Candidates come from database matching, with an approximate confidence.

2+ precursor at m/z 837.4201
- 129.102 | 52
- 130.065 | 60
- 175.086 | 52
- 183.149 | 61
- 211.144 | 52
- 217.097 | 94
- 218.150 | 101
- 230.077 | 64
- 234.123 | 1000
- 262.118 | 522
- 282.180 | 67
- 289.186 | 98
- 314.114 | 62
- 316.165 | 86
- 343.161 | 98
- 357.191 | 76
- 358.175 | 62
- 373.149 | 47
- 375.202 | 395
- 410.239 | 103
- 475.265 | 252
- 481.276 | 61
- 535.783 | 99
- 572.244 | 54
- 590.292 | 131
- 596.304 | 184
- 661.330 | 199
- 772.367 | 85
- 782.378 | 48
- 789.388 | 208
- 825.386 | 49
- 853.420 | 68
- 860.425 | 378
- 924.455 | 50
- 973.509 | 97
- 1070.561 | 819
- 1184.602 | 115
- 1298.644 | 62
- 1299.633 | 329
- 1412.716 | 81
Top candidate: NFIN(deam)NPLAQADWAAK
Reliability: 95%
Mods: deamidation on N4 | Formula: C76H112N20O23 | Calculated monoisotopic mass: 1672.8209 Da | Error: +2.8 ppm | Intensity explained: 89% | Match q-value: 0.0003 | Protein: Myosin-9 (Myh9, Q8VDD5) | Observed mass: 1672.826 Da | Order taken from the database: N1-F2, A14-K15
Peak labels: a2+ = 234.123, y10+ = 1070.561, b2+ = 262.118, b3+ = 375.202, y8+ = 860.425, y12+ = 1299.633, y4+ = 475.265, y7+ = 789.388, y6+ = 661.330, internal PLAQAD = 596.304, y5+ = 590.292, y11+ = 1184.602, internal PLAQ = 410.239, y2+ = 218.150, y10++ = 535.783, y3+ = 289.186, internal IN(deam)N = 343.161, y9+ = 973.509, y7-NH3+ = 772.367, y13+ = 1412.716, b3-H2O+ = 357.191, internal PLA = 282.180, internal N(deam)N = 230.077, b3-NH3+ = 358.175, internal PL-CO = 183.149, internal PLAQA = 481.276, internal PL = 211.144, y1-H2O+ = 129.102, internal ADW = 373.149

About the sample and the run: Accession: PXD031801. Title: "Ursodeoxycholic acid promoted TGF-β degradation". Organism: Mus musculus. The digesting enzyme was trypsin. The spectra come from Orbitrap Fusion Lumos, and fragmentation was by HCD.